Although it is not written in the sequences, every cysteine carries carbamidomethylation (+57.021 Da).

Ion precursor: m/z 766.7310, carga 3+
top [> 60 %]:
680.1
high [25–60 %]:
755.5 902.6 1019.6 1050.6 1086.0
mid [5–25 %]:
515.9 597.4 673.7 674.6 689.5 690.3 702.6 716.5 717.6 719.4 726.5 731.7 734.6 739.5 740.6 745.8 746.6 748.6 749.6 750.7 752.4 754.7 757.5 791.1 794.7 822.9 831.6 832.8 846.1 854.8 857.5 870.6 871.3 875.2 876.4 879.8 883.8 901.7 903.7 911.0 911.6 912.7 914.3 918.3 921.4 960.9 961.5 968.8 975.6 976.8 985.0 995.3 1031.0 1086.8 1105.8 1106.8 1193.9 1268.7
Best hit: KAYDLQSDAIYKADLEWLR
P(correct): 99%
Modified residues: none
Chemical formula: C105H160N26O32
Intensity explained: 28%
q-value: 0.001
Taxon: Mus musculus
Measured neutral mass: 2297.171 Da
Residues the ladder does not order: A2-Y3, S7-D8, A9-I10, L15-R19
Annotated peaks: y5 716.5, y6 831.6, y7 902.6, y8(2+) 515.9, y9 1193.9, y9(2+) 597.4, y11(2+) 689.5, y14(2+) 854.8, y15(2+) 911.0, y16(2+) 968.8, y18(2+) 1086.0, b6 719.4, b8 921.4, b10 1105.8, b11 1268.7, b13(2+) 734.6, y5+i 717.6, b10+i 1106.8

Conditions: Sample organism: Mus musculus. Proteins were cut into peptides with trypsin. These are CID spectra acquired on LTQ Orbitrap Elite. Low-resolution MS/MS; allow 0.5 m/z on fragment masses.